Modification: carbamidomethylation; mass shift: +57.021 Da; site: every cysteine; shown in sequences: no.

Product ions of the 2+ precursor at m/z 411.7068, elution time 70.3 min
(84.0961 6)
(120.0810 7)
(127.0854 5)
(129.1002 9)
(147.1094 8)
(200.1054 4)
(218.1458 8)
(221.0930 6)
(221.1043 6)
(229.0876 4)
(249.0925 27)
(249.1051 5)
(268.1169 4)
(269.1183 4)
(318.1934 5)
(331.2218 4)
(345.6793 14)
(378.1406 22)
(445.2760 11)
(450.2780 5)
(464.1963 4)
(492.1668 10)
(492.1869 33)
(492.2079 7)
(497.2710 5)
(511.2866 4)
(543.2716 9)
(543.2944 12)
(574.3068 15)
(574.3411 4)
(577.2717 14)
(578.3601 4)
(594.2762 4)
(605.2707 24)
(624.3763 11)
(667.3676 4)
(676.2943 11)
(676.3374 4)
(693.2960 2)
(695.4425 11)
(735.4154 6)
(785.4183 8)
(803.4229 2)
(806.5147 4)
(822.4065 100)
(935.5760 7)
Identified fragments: y2 218.1458, a2 221.1043, b3 378.1406, y4 445.2760, b4 492.1869, a5 577.2717, b5 605.2707, b6 676.2943, parent 822.4065
Sequence: (pyro)-QHENIAK (0.85); else something else (0.15)
Molecular formula: C35H55N11O12 | Monoisotopic mass: 821.4032 Da | Intensity explained: 47% | Cleavages seen: 4 of 6 | From protein: tRNA uridine 5-carboxymethylaminomethyl modification enzyme MnmG (mnmG, P56138) | Location: 551-557 | Species: Helicobacter pylori | Precursor neutral mass: 821.399 Da | Order not fixed by the main ion series: Q1-E3

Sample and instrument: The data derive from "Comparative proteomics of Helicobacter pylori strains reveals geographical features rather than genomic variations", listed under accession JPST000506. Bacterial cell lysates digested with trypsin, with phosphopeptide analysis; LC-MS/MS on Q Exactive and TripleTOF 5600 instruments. Experimental condition: organism: Helicobacter pylori. Digestion: trypsin.